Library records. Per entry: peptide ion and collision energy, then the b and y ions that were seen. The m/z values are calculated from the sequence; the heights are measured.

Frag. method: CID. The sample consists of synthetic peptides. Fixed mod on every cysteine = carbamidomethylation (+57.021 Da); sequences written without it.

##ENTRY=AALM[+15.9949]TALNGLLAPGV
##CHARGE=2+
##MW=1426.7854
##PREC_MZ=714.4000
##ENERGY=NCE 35
256.1656, 1 b3
272.1605, 53 y3
343.1976, 22 y4
403.2010, 1 b4
456.2816, 3 y5
504.2487, 1 b5
569.3657, 2 y6
575.2858, 3 b6
626.3872, 5 y7
688.3698, 8 b7
740.4301, 8 y8
802.4128, 4 b8
853.5142, 4 y9
859.4342, 1 b9
924.5513, 1 y10
972.5182, 7 b10
1025.5990, 1 y11
1085.6023, 38 b11
1156.6394, 100 b12
1172.6344, 1 y12
1253.6923, 1 b13
1310.7137, 1 b14
//

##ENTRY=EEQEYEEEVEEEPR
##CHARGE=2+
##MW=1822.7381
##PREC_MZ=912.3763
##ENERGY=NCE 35
272.1717, 20 y2
387.1510, 2 b3
401.2143, 27 y3
444.2089, 2 y7^2
516.1936, 10 b4
530.2569, 26 y4
573.2515, 2 y9^2
654.7831, 1 y10^2
659.2995, 100 y5
679.2570, 13 b5
719.3044, 3 y11^2
758.3679, 43 y6
783.3337, 28 y12^2
808.2996, 14 b6
887.4105, 38 y7
937.3422, 8 b7
1016.4531, 40 y8
1066.3848, 16 b8
1145.4957, 53 y9
1165.4531, 43 b9
1294.4957, 20 b10
1308.5590, 34 y10
1423.5383, 34 b11
1437.6016, 11 y11
1552.5809, 30 b12
1565.6602, 1 y12
1649.6337, 1 b13
1694.7028, 1 y13
//

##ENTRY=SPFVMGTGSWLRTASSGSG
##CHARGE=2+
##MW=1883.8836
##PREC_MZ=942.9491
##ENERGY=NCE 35
307.1248, 2 y4
332.1605, 19 b3
394.1569, 16 y5
418.2170, 1 y9^2
431.2289, 31 b4
465.1940, 8 y6
511.2567, 1 y10^2
562.2694, 26 b5
566.2416, 15 y7
583.2834, 6 y12^2
619.2908, 10 b6
660.3319, 5 b12^2
662.3180, 4 y14^2
710.8557, 7 b13^2
720.3385, 13 b7
722.3428, 86 y8
727.8383, 10 y15^2
746.3743, 28 b14^2
777.3600, 18 b8
777.3725, 18 y16^2
789.8903, 30 b15^2
833.4063, 29 b16^2
835.4268, 56 y9
850.9067, 14 y17^2
861.9171, 22 b17^2
864.3920, 15 b9
899.4330, 19 y18^2
905.4330, 66 b18^2
1021.5061, 36 y10
1050.4713, 15 b10
1108.5382, 28 y11
1163.5554, 28 b11
1165.5596, 74 y12
1266.6073, 25 y13
1319.6565, 39 b12
1323.6288, 100 y14
1420.7042, 18 b13
1454.6693, 60 y15
1491.7413, 49 b14
1553.7377, 15 y16
1578.7733, 13 b15
1665.8053, 2 b16
1700.8060, 2 y17
1722.8268, 1 b17
//